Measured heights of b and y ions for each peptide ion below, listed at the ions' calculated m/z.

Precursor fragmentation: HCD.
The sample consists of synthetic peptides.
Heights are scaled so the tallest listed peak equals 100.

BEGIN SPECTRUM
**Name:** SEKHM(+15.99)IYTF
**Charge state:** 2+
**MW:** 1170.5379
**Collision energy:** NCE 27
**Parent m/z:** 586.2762
Ion m/z & rel. int. & ion \\
166.086 & 45 & y1 \\
217.082 & 12 & b2 \\
267.134 & 100 & y2 \\
315.139 & 3 & b5++ \\
371.681 & 9 & b6++ \\
430.197 & 13 & y3 \\
453.213 & 37 & b7++ \\
478.239 & 14 & y7++ \\
482.236 & 7 & b4 \\
503.737 & 71 & b8++ \\
542.760 & 5 & y8++ \\
629.271 & 18 & b5 \\
690.317 & 4 & y5 \\
742.355 & 48 & b6 \\
827.376 & 6 & y6 \\
905.419 & 74 & b7 \\
955.471 & 8 & y7 \\
1006.466 & 17 & b8 \\
END SPECTRUM

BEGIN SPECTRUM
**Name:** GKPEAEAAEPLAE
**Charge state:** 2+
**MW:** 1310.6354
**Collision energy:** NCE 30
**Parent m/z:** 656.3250
Ion m/z & rel. int. & ion \\
148.060 & 45 & y1 \\
186.124 & 18 & b2 \\
219.098 & 81 & y2 \\
283.176 & 6 & b3 \\
332.182 & 3 & y3 \\
342.172 & 2 & b7++ \\
377.690 & 3 & b8++ \\
412.219 & 6 & b4 \\
429.234 & 73 & y4 \\
442.211 & 10 & b9++ \\
483.256 & 9 & b5 \\
490.738 & 35 & b10++ \\
547.280 & 12 & b11++ \\
558.277 & 4 & y5 \\
582.798 & 7 & b12++ \\
612.299 & 8 & b6 \\
629.314 & 2 & y6 \\
683.336 & 12 & b7 \\
700.351 & 2 & y7 \\
754.373 & 22 & b8 \\
883.416 & 100 & b9 \\
980.468 & 5 & b10 \\
1093.552 & 43 & b11 \\
1126.526 & 2 & y11 \\
1164.589 & 11 & b12 \\
END SPECTRUM

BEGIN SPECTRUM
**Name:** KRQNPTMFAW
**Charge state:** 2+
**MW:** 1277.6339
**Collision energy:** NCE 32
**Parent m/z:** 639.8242
Ion m/z & rel. int. & ion \\
205.097 & 100 & y1 \\
276.134 & 72 & y2 \\
285.203 & 5 & b2 \\
363.206 & 20 & b6++ \\
413.262 & 5 & b3 \\
423.203 & 7 & y3 \\
428.727 & 59 & b7++ \\
502.261 & 48 & b8++ \\
527.305 & 34 & b4 \\
537.779 & 51 & b9++ \\
624.358 & 9 & b5 \\
725.405 & 19 & b6 \\
856.446 & 65 & b7 \\
1003.514 & 57 & b8 \\
1074.551 & 58 & b9 \\
END SPECTRUM

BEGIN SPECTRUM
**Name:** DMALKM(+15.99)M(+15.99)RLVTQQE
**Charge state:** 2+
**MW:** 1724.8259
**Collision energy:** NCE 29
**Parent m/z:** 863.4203
Ion m/z & rel. int. & ion \\
148.060 & 11 & y1 \\
247.075 & 42 & b2 \\
276.119 & 36 & y2 \\
318.112 & 100 & b3 \\
404.178 & 13 & y3 \\
431.196 & 18 & b4 \\
505.225 & 24 & y4 \\
559.291 & 7 & b5 \\
611.311 & 9 & b10++ \\
648.326 & 13 & y10++ \\
704.868 & 11 & y11++ \\
706.326 & 7 & b6 \\
717.378 & 9 & y6 \\
725.864 & 20 & b12++ \\
740.387 & 13 & y12++ \\
789.894 & 31 & b13++ \\
805.907 & 24 & y13++ \\
873.479 & 9 & y7 \\
1020.514 & 11 & y8 \\
1167.550 & 20 & y9 \\
1221.615 & 22 & b10 \\
1295.645 & 11 & y10 \\
1322.663 & 4 & b11 \\
END SPECTRUM

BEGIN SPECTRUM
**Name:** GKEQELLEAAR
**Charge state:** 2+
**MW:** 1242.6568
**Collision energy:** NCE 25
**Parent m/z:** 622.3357
Ion m/z & rel. int. & ion \\
175.119 & 11 & y1 \\
186.124 & 61 & b2 \\
246.156 & 7 & y2 \\
315.166 & 24 & b3 \\
317.193 & 24 & y3 \\
443.225 & 9 & b4 \\
446.236 & 33 & y4 \\
529.777 & 4 & y9++ \\
559.320 & 46 & y5 \\
572.267 & 15 & b5 \\
593.825 & 18 & y10++ \\
672.404 & 49 & y6 \\
685.352 & 15 & b6 \\
798.436 & 14 & b7 \\
801.446 & 47 & y7 \\
927.478 & 10 & b8 \\
929.505 & 64 & y8 \\
998.515 & 5 & b9 \\
1058.548 & 100 & y9 \\
1069.552 & 6 & b10 \\
END SPECTRUM

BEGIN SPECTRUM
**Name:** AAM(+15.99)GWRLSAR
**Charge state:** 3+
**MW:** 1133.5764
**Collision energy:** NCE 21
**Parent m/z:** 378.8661
Ion m/z & rel. int. & ion \\
143.081 & 11 & b2 \\
290.117 & 2 & b3 \\
301.690 & 2 & y5++ \\
394.730 & 3 & y6++ \\
423.241 & 45 & y7++ \\
446.272 & 1 & y4 \\
496.758 & 100 & y8++ \\
532.277 & 40 & y9++ \\
END SPECTRUM

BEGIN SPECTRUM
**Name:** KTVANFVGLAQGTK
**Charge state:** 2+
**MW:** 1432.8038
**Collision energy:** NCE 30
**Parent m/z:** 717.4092
Ion m/z & rel. int. & ion \\
147.113 & 48 & y1 \\
230.150 & 22 & b2 \\
248.160 & 15 & y2 \\
305.182 & 37 & y3 \\
329.218 & 15 & b3 \\
400.255 & 26 & b4 \\
433.241 & 26 & y4 \\
501.293 & 7 & b10++ \\
504.278 & 37 & y5 \\
617.362 & 15 & y6 \\
644.356 & 15 & b13++ \\
661.367 & 15 & b6 \\
674.383 & 100 & y7 \\
760.435 & 15 & b7 \\
773.452 & 63 & y8 \\
817.457 & 11 & b8 \\
920.520 & 48 & y9 \\
930.541 & 15 & b9 \\
1001.578 & 11 & b10 \\
1034.563 & 56 & y10 \\
1105.600 & 63 & y11 \\
1186.658 & 7 & b12 \\
1204.668 & 48 & y12 \\
1287.706 & 11 & b13 \\
1305.716 & 41 & y13 \\
END SPECTRUM

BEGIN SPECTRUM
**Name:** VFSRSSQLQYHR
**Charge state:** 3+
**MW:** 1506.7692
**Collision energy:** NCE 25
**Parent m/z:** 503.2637
Ion m/z & rel. int. & ion \\
175.119 & 6 & y1 \\
247.144 & 6 & b2 \\
312.178 & 6 & y2 \\
396.704 & 6 & b7++ \\
475.241 & 31 & y3 \\
603.300 & 31 & y4 \\
631.323 & 88 & y10++ \\
704.858 & 100 & y11++ \\
716.384 & 12 & y5 \\
792.400 & 25 & b7 \\
905.484 & 12 & b8 \\
END SPECTRUM

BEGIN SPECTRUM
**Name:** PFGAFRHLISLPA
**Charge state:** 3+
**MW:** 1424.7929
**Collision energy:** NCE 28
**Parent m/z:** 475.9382
Ion m/z & rel. int. & ion \\
187.108 & 100 & y2 \\
245.128 & 5 & b2 \\
300.192 & 2 & y3 \\
302.150 & 1 & b3 \\
373.187 & 1 & b4 \\
407.211 & 8 & b7++ \\
463.753 & 28 & b8++ \\
520.295 & 25 & b9++ \\
563.811 & 57 & b10++ \\
620.353 & 13 & b11++ \\
676.357 & 1 & b6 \\
813.415 & 5 & b7 \\
926.500 & 3 & b8 \\
1126.616 & 2 & b10 \\
END SPECTRUM

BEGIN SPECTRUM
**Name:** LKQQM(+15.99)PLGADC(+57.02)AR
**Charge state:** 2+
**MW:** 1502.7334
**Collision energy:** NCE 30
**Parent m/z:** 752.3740
Ion m/z & rel. int. & ion \\
175.119 & 5 & y1 \\
242.186 & 16 & b2 \\
246.156 & 2 & y2 \\
370.245 & 18 & b3 \\
406.187 & 19 & y3 \\
430.208 & 6 & y8++ \\
498.303 & 4 & b4 \\
503.726 & 2 & y9++ \\
521.214 & 7 & y4 \\
592.251 & 6 & y5 \\
631.784 & 7 & y11++ \\
645.339 & 11 & b5 \\
649.272 & 25 & y6 \\
695.832 & 19 & y12++ \\
762.356 & 4 & y7 \\
855.476 & 3 & b7 \\
859.409 & 100 & y8 \\
1006.444 & 20 & y9 \\
1098.561 & 5 & b10 \\
1134.503 & 14 & y10 \\
1262.562 & 12 & y11 \\
END SPECTRUM

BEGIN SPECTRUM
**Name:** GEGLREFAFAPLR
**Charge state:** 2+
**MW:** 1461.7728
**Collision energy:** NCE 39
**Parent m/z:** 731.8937
Ion m/z & rel. int. & ion \\
175.119 & 100 & y1 \\
187.071 & 16 & b2 \\
244.093 & 19 & b3 \\
288.203 & 4 & y2 \\
357.177 & 3 & b4 \\
385.256 & 16 & y3 \\
456.293 & 11 & y4 \\
513.278 & 9 & b5 \\
553.809 & 3 & y9++ \\
603.361 & 12 & y5 \\
638.862 & 24 & y11++ \\
642.321 & 3 & b6 \\
674.398 & 20 & y6 \\
703.383 & 10 & y12++ \\
789.389 & 4 & b7 \\
821.467 & 23 & y7 \\
860.426 & 15 & b8 \\
950.509 & 25 & y8 \\
1007.495 & 18 & b9 \\
1078.532 & 24 & b10 \\
1288.668 & 4 & b12 \\
END SPECTRUM

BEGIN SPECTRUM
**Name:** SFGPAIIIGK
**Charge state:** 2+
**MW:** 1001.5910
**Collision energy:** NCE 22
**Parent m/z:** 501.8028
Ion m/z & rel. int. & ion \\
204.134 & 6 & y2 \\
235.108 & 37 & b2 \\
292.129 & 11 & b3 \\
317.218 & 4 & y3 \\
356.242 & 17 & y7++ \\
384.753 & 27 & y8++ \\
430.302 & 6 & y4 \\
458.287 & 6 & y9++ \\
543.386 & 3 & y5 \\
573.303 & 2 & b6 \\
614.424 & 3 & y6 \\
686.387 & 2 & b7 \\
711.476 & 19 & y7 \\
768.498 & 100 & y8 \\
799.471 & 3 & b8 \\
END SPECTRUM

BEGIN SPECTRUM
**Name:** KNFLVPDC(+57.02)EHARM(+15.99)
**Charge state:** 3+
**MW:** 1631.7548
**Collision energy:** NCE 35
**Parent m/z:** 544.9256
Ion m/z & rel. int. & ion \\
166.053 & 43 & y1 \\
243.145 & 11 & b2 \\
265.629 & 6 & y4++ \\
322.154 & 6 & y2 \\
330.150 & 1 & y5++ \\
390.214 & 7 & b3 \\
393.191 & 12 & y3 \\
410.165 & 21 & y6++ \\
467.679 & 12 & y7++ \\
503.298 & 12 & b4 \\
516.205 & 100 & y8++ \\
530.250 & 12 & y4 \\
565.740 & 11 & y9++ \\
602.366 & 17 & b5 \\
659.293 & 7 & y5 \\
814.446 & 1 & b7 \\
819.324 & 8 & y6 \\
934.351 & 8 & y7 \\
1031.403 & 22 & y8 \\
END SPECTRUM

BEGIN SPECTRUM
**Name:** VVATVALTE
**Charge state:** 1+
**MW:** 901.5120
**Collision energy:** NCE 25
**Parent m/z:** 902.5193
Ion m/z & rel. int. & ion \\
148.060 & 2 & y1 \\
199.144 & 10 & b2 \\
249.108 & 14 & y2 \\
270.181 & 11 & b3 \\
362.192 & 5 & y3 \\
371.229 & 50 & b4 \\
433.229 & 11 & y4 \\
470.297 & 49 & b5 \\
532.298 & 13 & y5 \\
541.334 & 100 & b6 \\
633.345 & 8 & y6 \\
654.419 & 61 & b7 \\
704.383 & 8 & y7 \\
755.466 & 29 & b8 \\
END SPECTRUM